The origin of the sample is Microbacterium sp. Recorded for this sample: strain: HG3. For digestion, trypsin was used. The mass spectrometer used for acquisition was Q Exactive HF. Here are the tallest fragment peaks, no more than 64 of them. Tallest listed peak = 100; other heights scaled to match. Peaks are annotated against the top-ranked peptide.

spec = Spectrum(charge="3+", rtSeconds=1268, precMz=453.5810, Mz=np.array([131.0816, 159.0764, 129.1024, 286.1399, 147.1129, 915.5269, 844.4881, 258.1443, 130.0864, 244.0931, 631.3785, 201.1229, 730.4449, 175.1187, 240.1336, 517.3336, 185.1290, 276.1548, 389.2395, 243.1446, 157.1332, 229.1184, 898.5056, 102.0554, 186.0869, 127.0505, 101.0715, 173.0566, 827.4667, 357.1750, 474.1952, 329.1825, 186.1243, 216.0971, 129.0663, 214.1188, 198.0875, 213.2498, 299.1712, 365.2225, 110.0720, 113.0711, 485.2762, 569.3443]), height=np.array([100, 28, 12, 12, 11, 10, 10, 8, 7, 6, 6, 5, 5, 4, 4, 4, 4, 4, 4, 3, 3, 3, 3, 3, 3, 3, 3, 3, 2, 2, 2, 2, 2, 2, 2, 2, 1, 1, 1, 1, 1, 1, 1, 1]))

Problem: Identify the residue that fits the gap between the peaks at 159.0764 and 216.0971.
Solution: The peaks are 57.0207 apart, matching glycine (G) with residue mass 57.0215.

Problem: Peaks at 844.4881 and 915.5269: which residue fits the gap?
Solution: The match is alanine (A): gap 71.0388, residue mass 71.0371.

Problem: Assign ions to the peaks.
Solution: 101.0715: internal AG-CO, 102.0554: imm. E, 129.0663: internal AG, 129.1024: y1-H2O, 130.0864: y1-NH3, 131.0816: a2, 147.1129: y1, 157.1332: internal LA-CO, 159.0764: b2, 173.0566: internal GD, 185.1290: internal LA, 186.0869: internal AN, 186.1243: internal NV-CO, 198.0875: b3-H2O, 201.1229: internal DL-CO, 214.1188: internal NV, 216.0971: b3, 229.1184: internal DL, 243.1446: internal NK, 244.0931: internal AGD, 258.1443: y2-H2O, 276.1548: y2, 286.1399: internal GDL, 299.1712: internal LAN, 357.1750: internal AGDL, 389.2395: y3, 517.3336: y4, 631.3785: y5, 730.4449: y6, 827.4667: y7-NH3, 844.4881: y7, 898.5056: y8-NH3, 915.5269: y8

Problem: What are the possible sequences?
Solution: SAGDLANVNKLEK
P(correct): 0.99

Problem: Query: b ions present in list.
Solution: b2 and b3.

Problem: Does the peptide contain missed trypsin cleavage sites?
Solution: Yes: after K10 (1 in all).

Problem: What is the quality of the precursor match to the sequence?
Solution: The calculated value is m/z 453.5807, and the resulting error is +0.8 ppm.

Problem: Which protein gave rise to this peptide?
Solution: Superoxide dismutase (MLI01_15220, A0A4Y4B8U6, Microbacterium maritypicum), residues 53 to 65 (shared; other genes: 2).